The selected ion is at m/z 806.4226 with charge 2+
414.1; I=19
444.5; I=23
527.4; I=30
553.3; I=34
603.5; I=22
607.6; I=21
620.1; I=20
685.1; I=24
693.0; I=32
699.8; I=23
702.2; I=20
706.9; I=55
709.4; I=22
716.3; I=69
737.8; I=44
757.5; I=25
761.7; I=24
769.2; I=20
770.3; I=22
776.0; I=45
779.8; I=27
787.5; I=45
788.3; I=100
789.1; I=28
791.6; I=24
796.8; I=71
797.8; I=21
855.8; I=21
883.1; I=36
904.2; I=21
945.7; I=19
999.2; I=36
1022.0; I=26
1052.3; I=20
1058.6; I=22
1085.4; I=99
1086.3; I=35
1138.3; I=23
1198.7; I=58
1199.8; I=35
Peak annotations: b(4) 414.1, y(4) 444.5, b(5) 527.4, y(5) 607.6, b(7) 757.5, y(7) 855.8, y(9) 1085.4, y(9) iso1 1086.3, y(10) 1198.7, y(10) iso1 1199.8
Candidate: SINVIDDFTYGVIR
Estimated confidence: highly likely
Lower-ranked matches: nothing close
PTMs: none | Theoretical neutral mass: 1610.8304 Da | Intensity explained: 27% | Protein: Cytochrome P450 (KP509_25G013400, A0A8T2RMS2) | Residues the ladder does not order: S1-V4, F8-T9, G11-R14

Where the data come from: The sample under study is from Ceratopteris richardii. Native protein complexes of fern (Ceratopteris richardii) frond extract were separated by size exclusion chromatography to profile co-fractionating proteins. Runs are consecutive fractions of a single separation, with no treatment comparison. The sample: run type: fraction series; material: frond extract; extract: native extract, size exclusion chromatography. Cleaved with trypsin. Instrument | Orbitrap Fusion. Fragment masses are of low resolution, good to about 0.5 m/z.